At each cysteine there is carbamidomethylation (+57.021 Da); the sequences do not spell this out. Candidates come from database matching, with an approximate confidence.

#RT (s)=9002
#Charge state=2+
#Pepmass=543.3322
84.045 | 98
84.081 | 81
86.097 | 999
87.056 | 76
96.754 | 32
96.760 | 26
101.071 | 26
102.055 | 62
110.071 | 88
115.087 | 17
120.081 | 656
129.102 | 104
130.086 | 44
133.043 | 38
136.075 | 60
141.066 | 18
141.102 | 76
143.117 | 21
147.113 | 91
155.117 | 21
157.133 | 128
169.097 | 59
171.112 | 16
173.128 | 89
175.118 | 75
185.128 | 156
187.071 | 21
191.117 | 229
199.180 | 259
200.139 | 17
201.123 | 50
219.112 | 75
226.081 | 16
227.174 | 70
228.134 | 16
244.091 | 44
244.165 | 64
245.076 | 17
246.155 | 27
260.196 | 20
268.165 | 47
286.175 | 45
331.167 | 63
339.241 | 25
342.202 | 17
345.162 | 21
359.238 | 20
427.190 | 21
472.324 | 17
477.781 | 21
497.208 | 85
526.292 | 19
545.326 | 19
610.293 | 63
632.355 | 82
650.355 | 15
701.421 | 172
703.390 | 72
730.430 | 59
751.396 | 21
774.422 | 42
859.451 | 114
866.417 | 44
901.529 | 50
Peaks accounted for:
147.11 → y1
244.17 → y2
545.33 → y5
701.42 → y7
901.53 → y9
185.13 → b2
286.18 → b3
129.10 → y1-18
130.09 → y1-17
342.20 → y7-18(2+)
477.78 → y10-18(2+)
268.17 → b3-18
157.13 → a2
84.08 → Imm-K-17
86.10 → Imm-L/I
Top candidate: LATVGVLTSPK [0.99]
Chemical formula: C49H88N12O15
Calculated mass: 1084.6492 Da
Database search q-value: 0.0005
Precursor neutral mass: 1084.650 Da
Residues whose order the peaks leave open: L1-A2, G5-V6, L7-S9

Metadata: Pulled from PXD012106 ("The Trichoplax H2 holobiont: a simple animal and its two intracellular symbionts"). Sample: Trichoplax sp. H2. Conditions of this sample: material: whole animals. The proteins had been digested by trypsin. Acquisition: HCD on Q Exactive.